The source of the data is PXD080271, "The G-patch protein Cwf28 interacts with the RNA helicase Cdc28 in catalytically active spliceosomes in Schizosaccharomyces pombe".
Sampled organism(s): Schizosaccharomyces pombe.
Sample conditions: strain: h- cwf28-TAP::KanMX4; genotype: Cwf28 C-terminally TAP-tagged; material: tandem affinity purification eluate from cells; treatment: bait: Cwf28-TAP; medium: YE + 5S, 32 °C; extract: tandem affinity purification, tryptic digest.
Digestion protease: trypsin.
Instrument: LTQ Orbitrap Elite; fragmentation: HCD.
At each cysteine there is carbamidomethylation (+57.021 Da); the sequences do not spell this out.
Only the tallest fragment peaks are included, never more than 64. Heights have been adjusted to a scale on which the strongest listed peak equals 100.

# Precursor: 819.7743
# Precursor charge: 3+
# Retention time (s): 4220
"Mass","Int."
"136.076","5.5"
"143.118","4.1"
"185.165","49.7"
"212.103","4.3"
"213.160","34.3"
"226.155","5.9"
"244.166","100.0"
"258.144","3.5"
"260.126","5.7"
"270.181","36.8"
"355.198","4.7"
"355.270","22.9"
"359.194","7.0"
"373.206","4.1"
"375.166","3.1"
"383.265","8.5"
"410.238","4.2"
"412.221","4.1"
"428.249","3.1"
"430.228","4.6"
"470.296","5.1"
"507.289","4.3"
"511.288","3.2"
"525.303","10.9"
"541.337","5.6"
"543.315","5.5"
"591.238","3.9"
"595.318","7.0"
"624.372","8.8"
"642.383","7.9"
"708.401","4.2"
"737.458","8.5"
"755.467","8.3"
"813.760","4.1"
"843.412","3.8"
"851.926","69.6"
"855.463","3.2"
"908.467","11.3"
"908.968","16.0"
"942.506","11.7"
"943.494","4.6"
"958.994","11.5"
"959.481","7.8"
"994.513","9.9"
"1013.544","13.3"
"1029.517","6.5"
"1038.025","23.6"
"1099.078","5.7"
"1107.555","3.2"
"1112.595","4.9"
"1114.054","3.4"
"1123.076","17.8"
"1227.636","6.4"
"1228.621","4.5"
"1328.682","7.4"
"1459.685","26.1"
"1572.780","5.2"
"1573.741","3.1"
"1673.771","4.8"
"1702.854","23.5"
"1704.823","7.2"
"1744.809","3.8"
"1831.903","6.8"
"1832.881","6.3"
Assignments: 244.166 = y2 +PK, 359.194 = y3 +D, 595.318 = y5 +HV, 708.401 = y6 +L, 855.463 = y7 +F, 942.506 = y8 +S, 1013.544 = y9 +A, 1112.595 = y10 +V, 1227.636 = y11 +D, 1328.682 = y12 +T, 1702.854 = y15 +PNY, 851.926 = y15 2+, 908.467 = y16 2+ +L, 958.994 = y17 2+ +T, 994.513 = y18 2+ +A, 1038.025 = y19 2+ +S, 1123.076 = y21 2+ +GL, 213.160 = b2 +LV, 270.181 = b3 +G, 383.265 = b4 +L, 470.296 = b5 +S, 541.337 = b6 +A, 642.383 = b7 +T, 755.467 = b8 +L, 226.155 = y2-H2O, 843.412 = y15-NH3 2+, 1029.517 = y19-NH3 2+, 624.372 = b7-H2O, 737.458 = b8-H2O, 1099.078 = b21-NH3 2+, 185.165 = a2, 355.270 = a4, 813.760 = prec-H2O 3+, 212.103 = internal PN, 258.144 = internal GLS, 260.126 = internal SAT, 373.206 = internal LSAT, 375.166 = internal PNY, 591.238 = internal PNYTD, 136.076 = imm. Y, 908.968 = y16 2+ isotope
Peptide candidates:
#1 LVGLSATLPNYTDVASFLHVDPK, firm
Mods: none | Molecular formula: C113H177N27O34 | Calculated monoisotopic mass: 2456.2951 Da | Mass error: +2.4 ppm | Share of listed intensity explained: 82% | Bond coverage: 17 of 22 | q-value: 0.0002 | Protein: Pre-mRNA-splicing factor brr2 (brr2, Q9UT24) | Measured neutral mass: 2456.301 Da | Residues whose order the peaks leave open: L1-V2, P9-Y11, H19-V20, P22-K23